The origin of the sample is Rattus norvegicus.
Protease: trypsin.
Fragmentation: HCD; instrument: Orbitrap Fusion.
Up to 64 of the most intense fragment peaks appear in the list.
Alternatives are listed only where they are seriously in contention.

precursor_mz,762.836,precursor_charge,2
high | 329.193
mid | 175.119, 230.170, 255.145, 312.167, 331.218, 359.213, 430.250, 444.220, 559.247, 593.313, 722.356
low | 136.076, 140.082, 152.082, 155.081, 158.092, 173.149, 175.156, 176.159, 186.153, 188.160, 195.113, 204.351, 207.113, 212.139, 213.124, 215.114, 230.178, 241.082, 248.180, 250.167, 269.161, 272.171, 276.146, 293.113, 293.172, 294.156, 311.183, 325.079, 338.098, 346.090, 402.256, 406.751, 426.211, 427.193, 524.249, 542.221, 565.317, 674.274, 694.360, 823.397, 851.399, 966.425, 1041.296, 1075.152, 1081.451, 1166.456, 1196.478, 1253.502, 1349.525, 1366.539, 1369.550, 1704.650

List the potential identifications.
[TMT6plex]-EAYEEDDDGPR
Assignment confidence: 99%

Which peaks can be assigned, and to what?
y1 = 175.119, y2 = 272.171, y3 = 329.193, y4 = 444.220, y5 = 559.247, y6 = 674.274, y10 = 1166.456, b1 = 359.213, b2 = 430.250, b3 = 593.313, b4 = 722.356, b5 = 851.399, b6 = 966.425, b7 = 1081.451, b8 = 1196.478, b9 = 1253.502, y1-NH3 = 158.092, y2-NH3 = 255.145, y3-H2O = 311.183, y3-NH3 = 312.167, y4-H2O = 426.211, y4-NH3 = 427.193, y5-NH3 = 542.221, a1 = 331.218, a2 = 402.256, a3 = 565.317, a4 = 694.360, internal GP = 155.081, internal YE = 293.113, internal DDD = 346.090, Imm-Y = 136.076, intact tag = 230.170

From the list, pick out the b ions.
b1, b2, b3, b4, b5, b6, b7, b8 and b9.

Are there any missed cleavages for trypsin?
No.

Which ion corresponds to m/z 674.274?
The peak at m/z 674.274 belongs to y6, i.e. the last 6 residues (DDDGPR), charge 1+.